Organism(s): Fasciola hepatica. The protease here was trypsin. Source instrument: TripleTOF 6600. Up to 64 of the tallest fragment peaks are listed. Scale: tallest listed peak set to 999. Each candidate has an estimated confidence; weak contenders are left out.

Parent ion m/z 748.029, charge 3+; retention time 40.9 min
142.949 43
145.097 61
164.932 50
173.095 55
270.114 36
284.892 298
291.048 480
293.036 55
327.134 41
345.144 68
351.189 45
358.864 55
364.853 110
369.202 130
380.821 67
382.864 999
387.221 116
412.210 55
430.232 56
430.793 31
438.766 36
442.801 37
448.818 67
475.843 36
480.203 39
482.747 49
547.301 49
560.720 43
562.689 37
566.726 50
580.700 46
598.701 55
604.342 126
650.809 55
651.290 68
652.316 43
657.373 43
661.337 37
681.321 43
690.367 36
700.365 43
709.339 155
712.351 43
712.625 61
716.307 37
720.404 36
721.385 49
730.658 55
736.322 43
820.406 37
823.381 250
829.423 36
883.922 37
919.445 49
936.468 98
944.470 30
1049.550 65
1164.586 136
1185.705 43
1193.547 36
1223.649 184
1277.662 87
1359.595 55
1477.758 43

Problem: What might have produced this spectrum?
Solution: ATDGLETNYLDLINGPADHGR (99%)

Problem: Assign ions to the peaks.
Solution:
- 369.202: y3
- 652.316: y6
- 709.339: y7
- 823.381: y8
- 936.468: y9
- 1049.550: y10
- 1164.586: y11
- 1277.662: y12
- 173.095: b2
- 345.144: b4
- 1193.547: b11
- 351.189: y3-H2O
- 919.445: y9-NH3
- 712.351: y13-NH3++
- 883.922: y16-H2O++
- 270.114: b3-H2O
- 327.134: b4-H2O
- 145.097: a2